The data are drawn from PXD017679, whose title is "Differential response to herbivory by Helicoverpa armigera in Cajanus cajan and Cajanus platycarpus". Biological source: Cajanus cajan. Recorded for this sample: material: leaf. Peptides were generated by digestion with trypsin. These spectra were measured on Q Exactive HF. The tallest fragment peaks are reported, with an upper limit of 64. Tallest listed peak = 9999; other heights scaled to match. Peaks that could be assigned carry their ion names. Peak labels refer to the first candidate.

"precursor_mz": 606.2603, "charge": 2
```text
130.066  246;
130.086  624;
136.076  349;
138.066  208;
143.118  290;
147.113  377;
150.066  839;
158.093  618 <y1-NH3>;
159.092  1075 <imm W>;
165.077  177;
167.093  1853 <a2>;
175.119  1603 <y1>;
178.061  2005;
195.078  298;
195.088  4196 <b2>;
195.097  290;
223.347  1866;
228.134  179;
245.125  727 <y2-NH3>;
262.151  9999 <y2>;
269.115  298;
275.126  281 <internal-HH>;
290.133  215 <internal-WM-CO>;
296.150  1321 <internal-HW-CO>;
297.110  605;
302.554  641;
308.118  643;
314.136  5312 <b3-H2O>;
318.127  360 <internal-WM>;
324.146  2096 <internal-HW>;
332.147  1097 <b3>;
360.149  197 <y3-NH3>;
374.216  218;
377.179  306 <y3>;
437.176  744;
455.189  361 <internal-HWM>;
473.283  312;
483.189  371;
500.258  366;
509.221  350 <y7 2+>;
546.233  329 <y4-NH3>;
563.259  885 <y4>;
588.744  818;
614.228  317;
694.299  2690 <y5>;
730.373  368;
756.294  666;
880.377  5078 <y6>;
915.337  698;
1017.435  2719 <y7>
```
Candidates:
* GHHWMWDSR (confidence 99%)
PTMs: none
Elemental formula: C54H70N18O13S
Precursor error: -2.5 ppm
Bonds covered: 7 of 8
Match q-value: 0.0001
Organism: Cajanus cajan